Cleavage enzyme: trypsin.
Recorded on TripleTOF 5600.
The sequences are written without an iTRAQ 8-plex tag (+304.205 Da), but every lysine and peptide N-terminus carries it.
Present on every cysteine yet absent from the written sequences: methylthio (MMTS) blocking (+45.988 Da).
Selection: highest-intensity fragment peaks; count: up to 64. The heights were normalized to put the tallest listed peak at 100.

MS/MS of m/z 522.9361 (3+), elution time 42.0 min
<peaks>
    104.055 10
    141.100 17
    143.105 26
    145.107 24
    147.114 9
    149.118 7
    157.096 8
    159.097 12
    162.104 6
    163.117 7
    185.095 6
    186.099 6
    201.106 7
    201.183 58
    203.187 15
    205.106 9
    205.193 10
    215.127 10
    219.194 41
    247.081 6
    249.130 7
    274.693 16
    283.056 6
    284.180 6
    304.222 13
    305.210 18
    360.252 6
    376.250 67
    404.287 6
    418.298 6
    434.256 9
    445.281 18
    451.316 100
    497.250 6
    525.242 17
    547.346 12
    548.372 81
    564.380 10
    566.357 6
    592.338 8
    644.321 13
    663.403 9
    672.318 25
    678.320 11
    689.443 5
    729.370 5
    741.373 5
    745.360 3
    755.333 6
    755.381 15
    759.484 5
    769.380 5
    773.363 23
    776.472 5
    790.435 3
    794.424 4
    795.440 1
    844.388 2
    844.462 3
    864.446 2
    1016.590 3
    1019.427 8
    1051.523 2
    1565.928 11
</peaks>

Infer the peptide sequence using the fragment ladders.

The precursor appears at m/z 522.9361 with charge 3+; its neutral mass is 1565.786 Da.

y ladder, read from the C-terminal end, beginning with water plus a proton (19.018):
y1 451.316: +432.298 = K(+304.21)
y2 548.372: +97.056 = P
y3 663.403: +115.031 = D
y4 794.424: +131.021 = M
From: last y ion; to: whole peptide (MH+); difference: 772.37 = residues not identified by this step

b-ion series, N-terminus onward, starting at 1.007 (a proton):
b1 376.250: +375.243 = A with the terminal +304.21
b2 525.242: +148.992 = C(+45.99)
b3 672.318: +147.076 = F
b4 773.363: +101.045 = T
b6 1019.427: +246.064 = possibly C(+45.99) + P, or D + M (order not shown)
From the final b ion to the whole peptide (MH+ minus water): 529.36 = possibly K(+304.21) + P (order not shown)

It matches ACFTMDPK, which is 1565.787 Da by calculation.

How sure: 0.99
Interpreted peaks: 451.316 is y1, 548.372 is y2, 376.250 is b1, 672.318 is b3, 773.363 is b4, 305.210 is cleaved tag, 525.242 is b2, 274.693 is y2++, 644.321 is a3, 104.055 is M immonium, 663.403 is y3, 1019.427 is b6, 497.250 is a2, 794.424 is y4